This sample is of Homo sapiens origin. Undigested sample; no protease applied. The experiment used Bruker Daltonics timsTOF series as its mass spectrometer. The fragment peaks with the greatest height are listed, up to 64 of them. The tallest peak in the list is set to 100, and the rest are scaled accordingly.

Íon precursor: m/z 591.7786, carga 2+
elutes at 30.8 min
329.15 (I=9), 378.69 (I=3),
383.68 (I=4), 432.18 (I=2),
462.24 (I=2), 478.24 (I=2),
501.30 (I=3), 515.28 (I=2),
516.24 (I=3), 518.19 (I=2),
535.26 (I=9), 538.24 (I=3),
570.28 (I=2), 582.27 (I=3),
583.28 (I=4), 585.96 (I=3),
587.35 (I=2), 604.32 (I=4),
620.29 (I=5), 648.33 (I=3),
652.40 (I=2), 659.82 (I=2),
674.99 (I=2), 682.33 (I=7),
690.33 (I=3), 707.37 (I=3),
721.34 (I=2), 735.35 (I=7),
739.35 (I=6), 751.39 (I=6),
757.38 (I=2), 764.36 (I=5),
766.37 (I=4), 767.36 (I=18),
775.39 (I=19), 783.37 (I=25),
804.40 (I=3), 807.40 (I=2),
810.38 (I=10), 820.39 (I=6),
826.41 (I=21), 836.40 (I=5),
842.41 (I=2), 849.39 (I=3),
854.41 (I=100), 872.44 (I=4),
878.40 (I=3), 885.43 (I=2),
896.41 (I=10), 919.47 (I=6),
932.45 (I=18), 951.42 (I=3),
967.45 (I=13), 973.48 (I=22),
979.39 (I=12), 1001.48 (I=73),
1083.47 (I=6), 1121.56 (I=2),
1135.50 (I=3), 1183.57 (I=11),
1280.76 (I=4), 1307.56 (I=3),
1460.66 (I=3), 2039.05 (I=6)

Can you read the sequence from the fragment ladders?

The precursor sits at m/z 591.7786 with charge 2+, so the neutral mass is 1181.543 Da.

y ions: C-terminus first, starting mass water plus a proton (19.018):
y2 329.15: +310.13 = a mass that would fit F + Y
y ion 804.40: +475.25 = an unassigned stretch
y ion 932.45: +128.05 = Q
Interval from the last y ion to the full peptide (MH+): 250.10 = a mass that would fit S + Y

Here is the b series, read from the N-terminus and starting from a proton (1.007):
b ion 535.26: +534.25 = an unassigned stretch
b ion 682.33: +147.07 = F
b ion 783.37: +101.04 = T
b ion 854.41: +71.04 = A
b ion 1001.48: +147.07 = F
Going from the last b ion to the whole peptide (MH+ minus water): 163.06 = Y

b 535.26 plus y 804.40 differs from the neutral mass plus two protons by 156.10 = R

Reading, N- to C-terminus: [250.10]QRFTAFY (unresolved stretches are given as masses).

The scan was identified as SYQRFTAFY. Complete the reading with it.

250.10 Da is SY, whose residues add up to 250.095.
Its calculated mass is 1181.551 Da, and the precursor gives 1181.543.

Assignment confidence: very strong, 99%
Annotated peaks: 329.15 is y2, 804.40 is y6, 932.45 is y7, 535.26 is b4, 682.33 is b5, 783.37 is b6, 854.41 is b7, 1001.48 is b8, 383.68 is b6-17^2+, 836.40 is b7-18, 826.41 is a7, 973.48 is a8